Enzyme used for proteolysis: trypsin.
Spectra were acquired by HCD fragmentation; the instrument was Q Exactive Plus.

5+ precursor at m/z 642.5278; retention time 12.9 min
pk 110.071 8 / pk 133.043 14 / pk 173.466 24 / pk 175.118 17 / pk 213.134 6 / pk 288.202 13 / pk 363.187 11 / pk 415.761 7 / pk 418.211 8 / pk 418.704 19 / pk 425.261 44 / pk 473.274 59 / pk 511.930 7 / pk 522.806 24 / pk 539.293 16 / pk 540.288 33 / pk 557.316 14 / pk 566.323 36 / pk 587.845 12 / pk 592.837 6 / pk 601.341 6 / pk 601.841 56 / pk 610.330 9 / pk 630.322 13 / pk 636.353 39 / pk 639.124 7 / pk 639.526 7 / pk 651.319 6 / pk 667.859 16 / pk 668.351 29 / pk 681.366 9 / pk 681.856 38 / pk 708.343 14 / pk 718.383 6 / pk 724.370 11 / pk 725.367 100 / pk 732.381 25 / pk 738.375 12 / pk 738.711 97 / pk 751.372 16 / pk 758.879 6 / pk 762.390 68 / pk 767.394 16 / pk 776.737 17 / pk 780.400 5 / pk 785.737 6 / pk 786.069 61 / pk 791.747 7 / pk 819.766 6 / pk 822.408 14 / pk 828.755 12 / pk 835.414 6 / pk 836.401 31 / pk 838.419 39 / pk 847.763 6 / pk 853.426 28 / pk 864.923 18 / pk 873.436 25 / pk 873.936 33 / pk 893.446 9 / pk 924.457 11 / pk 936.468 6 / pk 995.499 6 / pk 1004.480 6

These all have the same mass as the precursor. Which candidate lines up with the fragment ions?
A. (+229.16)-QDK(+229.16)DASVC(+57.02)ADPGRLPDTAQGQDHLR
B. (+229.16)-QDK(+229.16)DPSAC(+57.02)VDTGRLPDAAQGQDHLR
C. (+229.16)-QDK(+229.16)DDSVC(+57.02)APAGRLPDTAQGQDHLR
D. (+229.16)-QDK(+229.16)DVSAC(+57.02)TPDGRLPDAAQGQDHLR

(+229.16)-QDK(+229.16)DVSAC(+57.02)TPDGRLPDAAQGQDHLR (D).

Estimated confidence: 0.99
Fragment assignments: 725.37 -> y6; 738.71 -> b16+++; 762.39 -> b17+++; 786.07 -> b18+++; 473.27 -> b4++; 601.84 -> b7++; 425.26 -> y3; 838.42 -> b11++; 681.86 -> b8++; 566.32 -> b6++; 873.94 -> y16++ 13C; 540.29 -> y4; 836.40 -> y7-NH3; 668.35 -> y5; 853.43 -> y7; 873.44 -> y16++; 732.38 -> b9++; 522.81 -> b5++; 418.70 -> y7-NH3++; 864.92 -> y16-NH3++; 175.12 -> y1; 539.29 -> int PDGRL; 767.39 -> y14++; 708.34 -> y6-NH3; 557.32 -> b6-H2O++; 133.04 -> imm. C(cam); 288.20 -> y2; 630.32 -> b13+++; 828.76 -> b19+++; 924.46 -> y8; 363.19 -> y6++; 110.07 -> imm. H; 418.21 -> y7-H2O++; 639.12 -> prec-NH3^5; 415.76 -> b3++; 511.93 -> y14+++; 995.50 -> y9; 651.32 -> y5-NH3; 213.13 -> y3++; 835.41 -> y7-H2O; 592.84 -> b7-H2O++; 847.76 -> b20+++; 936.47 -> b13-NH3++; 758.88 -> y14-NH3++